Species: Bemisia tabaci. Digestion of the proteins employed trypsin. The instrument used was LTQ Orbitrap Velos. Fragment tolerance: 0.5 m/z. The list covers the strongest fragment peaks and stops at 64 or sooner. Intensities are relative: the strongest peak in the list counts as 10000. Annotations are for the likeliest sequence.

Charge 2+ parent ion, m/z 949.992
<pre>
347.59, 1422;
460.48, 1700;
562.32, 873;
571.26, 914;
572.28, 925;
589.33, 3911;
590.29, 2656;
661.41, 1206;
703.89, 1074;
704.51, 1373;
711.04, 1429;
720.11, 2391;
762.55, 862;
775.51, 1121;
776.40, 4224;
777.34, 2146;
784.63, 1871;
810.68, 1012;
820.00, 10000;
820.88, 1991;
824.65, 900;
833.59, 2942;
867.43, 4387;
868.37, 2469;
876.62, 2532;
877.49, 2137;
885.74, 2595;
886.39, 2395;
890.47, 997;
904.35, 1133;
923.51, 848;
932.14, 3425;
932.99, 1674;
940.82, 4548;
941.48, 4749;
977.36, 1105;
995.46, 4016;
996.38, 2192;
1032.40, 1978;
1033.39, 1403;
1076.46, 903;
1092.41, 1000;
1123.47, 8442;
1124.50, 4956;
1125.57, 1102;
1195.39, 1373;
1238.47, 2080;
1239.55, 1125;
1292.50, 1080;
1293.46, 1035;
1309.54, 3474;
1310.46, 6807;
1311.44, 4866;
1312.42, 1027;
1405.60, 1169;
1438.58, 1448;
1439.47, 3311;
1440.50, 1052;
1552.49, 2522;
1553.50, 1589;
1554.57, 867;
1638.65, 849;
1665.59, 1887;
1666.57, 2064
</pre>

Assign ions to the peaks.
562.32	y9++ or a5
571.26	y5-H2O
572.28	b5-H2O or y5-NH3
589.33	y5
661.41	b6
704.51	y6
720.11	y12++ or b12++
776.40	b7
777.34	b7 iso1
784.63	y13++
820.00	y14++
867.43	y7
868.37	y7 iso1
876.62	y15++
886.39	b8-H2O
904.35	b8
940.82	parent-H2O++
977.36	y8-H2O
995.46	y8
996.38	y8 iso1
1032.40	b9
1033.39	b9 iso1
1123.47	y9
1124.50	y9 iso1
1195.39	b10
1238.47	y10
1239.55	y10 iso1
1292.50	b11-H2O or y11-NH3
1309.54	y11
1310.46	b11
1311.44	b11 iso1
1438.58	y12
1439.47	b12
1440.50	b12 iso1
1552.49	b13
1553.50	b13 iso1
1638.65	y14
1665.59	b14
1666.57	b14 iso1

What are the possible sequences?
FLAEEADKKYDEILSK (99%)

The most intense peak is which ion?
The ion observed at m/z 820.00 is y14++. It represents the last 14 residues (AEEADKKYDEILSK), charge 2+.